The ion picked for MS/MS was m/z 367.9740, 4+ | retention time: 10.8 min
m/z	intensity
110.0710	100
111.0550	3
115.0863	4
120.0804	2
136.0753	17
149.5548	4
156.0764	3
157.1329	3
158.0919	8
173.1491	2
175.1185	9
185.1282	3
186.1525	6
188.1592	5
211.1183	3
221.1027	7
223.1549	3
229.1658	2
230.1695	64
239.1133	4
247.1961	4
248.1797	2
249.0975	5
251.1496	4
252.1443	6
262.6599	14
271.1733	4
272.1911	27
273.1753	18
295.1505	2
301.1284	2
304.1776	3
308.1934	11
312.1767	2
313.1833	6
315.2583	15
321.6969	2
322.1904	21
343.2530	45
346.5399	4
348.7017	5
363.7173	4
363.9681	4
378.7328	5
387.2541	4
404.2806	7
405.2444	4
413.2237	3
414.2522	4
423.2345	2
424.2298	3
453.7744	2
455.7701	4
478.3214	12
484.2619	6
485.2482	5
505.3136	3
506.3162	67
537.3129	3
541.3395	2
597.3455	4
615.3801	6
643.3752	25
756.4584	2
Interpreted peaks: none made
First choice: unassigned

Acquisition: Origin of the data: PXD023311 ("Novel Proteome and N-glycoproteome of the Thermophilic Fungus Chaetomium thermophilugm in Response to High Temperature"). Sample species: Thermochaetoides thermophila. Conditions of this sample: strain: CGMCC 3.17990; material: mycelium; medium: CCM medium; time: 3 days growth; temperature: 30, 50 and 55 °C mixed in one TMT set; fraction: 11. Digestion: trypsin. Which instrument and fragmentation? Q Exactive Plus and HCD.